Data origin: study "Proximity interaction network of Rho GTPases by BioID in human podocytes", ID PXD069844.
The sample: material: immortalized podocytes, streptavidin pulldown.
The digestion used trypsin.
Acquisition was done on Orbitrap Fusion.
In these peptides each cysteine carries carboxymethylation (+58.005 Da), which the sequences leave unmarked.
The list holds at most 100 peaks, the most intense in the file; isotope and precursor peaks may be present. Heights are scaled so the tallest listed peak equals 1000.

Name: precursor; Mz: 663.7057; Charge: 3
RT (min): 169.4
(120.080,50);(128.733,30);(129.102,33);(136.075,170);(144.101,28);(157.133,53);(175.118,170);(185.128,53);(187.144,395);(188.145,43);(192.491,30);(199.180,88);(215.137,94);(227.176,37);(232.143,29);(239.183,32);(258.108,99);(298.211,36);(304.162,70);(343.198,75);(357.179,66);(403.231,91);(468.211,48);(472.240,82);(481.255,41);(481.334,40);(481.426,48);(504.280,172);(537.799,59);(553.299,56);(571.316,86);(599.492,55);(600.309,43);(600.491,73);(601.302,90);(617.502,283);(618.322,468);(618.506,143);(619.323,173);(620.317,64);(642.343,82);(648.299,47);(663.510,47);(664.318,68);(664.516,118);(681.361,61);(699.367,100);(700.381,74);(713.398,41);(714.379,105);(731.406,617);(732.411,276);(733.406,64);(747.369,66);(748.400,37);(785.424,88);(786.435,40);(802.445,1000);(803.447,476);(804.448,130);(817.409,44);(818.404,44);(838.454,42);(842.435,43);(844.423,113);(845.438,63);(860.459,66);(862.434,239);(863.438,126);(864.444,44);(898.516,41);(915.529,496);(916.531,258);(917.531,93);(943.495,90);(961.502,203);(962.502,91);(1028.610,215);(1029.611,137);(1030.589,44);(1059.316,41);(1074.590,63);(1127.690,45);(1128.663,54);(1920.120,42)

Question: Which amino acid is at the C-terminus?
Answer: Residue: arginine (R).

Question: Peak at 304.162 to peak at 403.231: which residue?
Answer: Measured gap 99.069 versus residue mass 99.068: a match to valine (V).

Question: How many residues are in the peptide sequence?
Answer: Peptide length = 18 residues.

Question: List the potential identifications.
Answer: TIQEVAGYVLIALNTVER
Conf.: very strong
Alternative assignments: none found

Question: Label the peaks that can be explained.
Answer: [(136.08, "immonium Y"), (157.13, "internal IA-CO"), (175.12, "y1"), (185.13, "internal IA"), (187.14, "a2"), (188.15, "a2 isotope"), (199.18, "internal LI-CO"), (215.14, "b2"), (227.18, "internal LI"), (258.11, "internal QE"), (298.21, "internal LIA"), (304.16, "y2"), (343.20, "b3"), (357.18, "internal QEV"), (403.23, "y3"), (472.24, "b4"), (504.28, "y4"), (553.30, "b5-H2O"), (571.32, "b5"), (600.31, "y5-H2O"), (601.30, "y5-NH3"), (618.32, "y5"), (619.32, "y5 isotope"), (642.34, "b6"), (681.36, "b7-H2O"), (699.37, "b7"), (713.40, "y6-H2O"), (714.38, "y6-NH3"), (731.41, "y6"), (732.41, "y6 isotope"), (785.42, "y7-NH3"), (802.45, "y7"), (803.45, "y7 isotope"), (804.45, "y7 2nd isotope"), (844.42, "b8-H2O"), (862.43, "b8"), (863.44, "b8 isotope"), (864.44, "b8 2nd isotope"), (915.53, "y8"), (916.53, "y8 isotope"), (917.53, "y8 2nd isotope"), (943.50, "b9-H2O"), (961.50, "b9"), (962.50, "b9 isotope"), (1028.61, "y9"), (1029.61, "y9 isotope"), (1074.59, "b10"), (1127.69, "y10")]

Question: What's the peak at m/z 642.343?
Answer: The peak at m/z 642.343 belongs to b6, i.e. the first 6 residues (TIQEVA), charge 1+.